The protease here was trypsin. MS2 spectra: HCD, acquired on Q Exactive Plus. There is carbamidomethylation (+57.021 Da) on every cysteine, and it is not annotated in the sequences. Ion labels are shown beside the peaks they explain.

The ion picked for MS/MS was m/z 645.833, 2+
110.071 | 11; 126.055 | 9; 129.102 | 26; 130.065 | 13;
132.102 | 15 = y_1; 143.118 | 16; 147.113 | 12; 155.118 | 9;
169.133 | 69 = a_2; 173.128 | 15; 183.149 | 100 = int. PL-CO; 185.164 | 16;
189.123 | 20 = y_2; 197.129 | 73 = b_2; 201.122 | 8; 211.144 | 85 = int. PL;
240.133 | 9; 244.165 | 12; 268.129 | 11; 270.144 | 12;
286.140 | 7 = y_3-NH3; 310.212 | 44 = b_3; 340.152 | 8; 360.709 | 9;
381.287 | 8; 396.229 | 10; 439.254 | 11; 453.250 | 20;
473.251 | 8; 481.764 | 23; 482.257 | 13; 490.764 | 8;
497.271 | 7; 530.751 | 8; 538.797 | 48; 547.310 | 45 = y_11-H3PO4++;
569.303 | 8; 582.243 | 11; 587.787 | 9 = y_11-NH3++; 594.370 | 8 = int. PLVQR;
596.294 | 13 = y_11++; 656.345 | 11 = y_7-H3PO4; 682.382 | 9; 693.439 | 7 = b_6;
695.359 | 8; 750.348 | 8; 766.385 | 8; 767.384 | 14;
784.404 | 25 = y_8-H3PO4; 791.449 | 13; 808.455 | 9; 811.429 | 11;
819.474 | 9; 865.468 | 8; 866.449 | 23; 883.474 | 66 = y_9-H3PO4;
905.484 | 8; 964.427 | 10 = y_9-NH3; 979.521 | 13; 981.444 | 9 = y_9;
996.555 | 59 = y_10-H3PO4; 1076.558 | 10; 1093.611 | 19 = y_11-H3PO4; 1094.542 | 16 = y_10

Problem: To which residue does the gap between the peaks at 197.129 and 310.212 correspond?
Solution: Gap of 113.083 observed, consistent with residue mass 113.084 for leucine or isoleucine (L/I).

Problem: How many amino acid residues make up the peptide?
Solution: The peptide has 12 residues.

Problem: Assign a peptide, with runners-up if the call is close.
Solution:
- VPLVQRGS[Phospho]ANGL - 0.99

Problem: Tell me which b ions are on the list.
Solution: b2, b3 and b6.

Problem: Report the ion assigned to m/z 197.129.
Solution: Assignment for m/z 197.129: b_2, i.e. the first 2 residues (VP), charge 1+.

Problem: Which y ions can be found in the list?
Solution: y1, y2, y9, y10 and y11.

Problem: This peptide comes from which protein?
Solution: Beta-adrenergic receptor kinase 1 (GRK2, P25098), residues 678 to 689.